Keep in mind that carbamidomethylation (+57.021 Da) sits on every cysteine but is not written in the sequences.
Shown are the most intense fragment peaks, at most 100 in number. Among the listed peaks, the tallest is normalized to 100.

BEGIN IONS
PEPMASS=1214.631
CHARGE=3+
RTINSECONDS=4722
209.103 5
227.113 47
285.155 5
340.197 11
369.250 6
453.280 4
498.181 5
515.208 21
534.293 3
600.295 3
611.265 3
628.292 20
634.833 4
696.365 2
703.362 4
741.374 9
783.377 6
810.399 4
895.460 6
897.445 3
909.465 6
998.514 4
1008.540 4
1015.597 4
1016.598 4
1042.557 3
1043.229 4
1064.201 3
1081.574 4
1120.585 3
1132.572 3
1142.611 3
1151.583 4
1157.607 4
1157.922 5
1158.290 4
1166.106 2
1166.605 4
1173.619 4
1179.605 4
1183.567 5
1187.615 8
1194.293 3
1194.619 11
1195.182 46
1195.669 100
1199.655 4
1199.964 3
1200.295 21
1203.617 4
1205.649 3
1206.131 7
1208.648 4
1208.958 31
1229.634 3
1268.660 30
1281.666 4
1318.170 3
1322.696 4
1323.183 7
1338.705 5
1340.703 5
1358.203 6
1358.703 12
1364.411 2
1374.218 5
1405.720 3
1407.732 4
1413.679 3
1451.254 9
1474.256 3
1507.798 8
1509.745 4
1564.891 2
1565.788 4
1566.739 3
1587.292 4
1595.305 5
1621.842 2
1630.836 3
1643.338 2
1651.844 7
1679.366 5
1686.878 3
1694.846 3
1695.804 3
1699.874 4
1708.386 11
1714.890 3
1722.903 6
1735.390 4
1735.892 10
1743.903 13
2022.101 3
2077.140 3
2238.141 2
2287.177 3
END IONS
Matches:
- [+43.0058]-QIDDILSVASVRPAVLQVECHPYLAQNELIAH (confidence 99%)
Monoisotopic mass: 3640.8672 Da
Explained intensity: 53%
From protein: Aldo-keto reductase family 1 member A1 (AKR1A1, P14550)
Location: 168-199
Protein's organism: Homo sapiens
Precursor neutral mass: 3640.871 Da
Order taken from the database: S10-V11, P13-E19, P22-Y23, A25-Q26, N27-E28
Fragment assignments:
y2-H2O	209.103
y2	227.113
b2	285.155
y3	340.197
y4	453.280
b4-NH3	498.181
b4	515.208
a5	600.295
b5-NH3	611.265
b5	628.292
y11^2	634.833
y6	696.365
y12^2	703.362
b6	741.374
y13^2	783.377
b7-H2O	810.399
y8	895.460
b8-H2O	909.465
b9	998.514
y9	1008.540
y29^3	1081.574
y20^2	1151.583
y31^3	1157.607
b11-H2O	1166.605
b21^2	1187.615
p-NH3^3	1208.958
y21^2	1229.634
y11	1268.660
y23^2	1322.696
b12	1340.703
y24^2	1358.203
y24^2+i	1358.703
b24^2	1374.218
y12	1405.720
y25^2	1407.732
y26^2	1451.254
y27^2	1507.798
b28^2	1595.305
y29^2	1621.842
b29-NH3^2	1643.338
b29^2	1651.844
y30^2	1679.366
b30-NH3^2	1699.874
b30^2	1708.386
b31-NH3^2	1735.390
y31^2	1735.892
b31^2	1743.903
b19	2077.140

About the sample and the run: The sample was taken from Homo sapiens. The sample: strain: BT-474; material: cultured breast cancer cells; extract: full proteome, hydrophilic strong anion exchange fractionation; fraction: 17. The fragmentation method was HCD.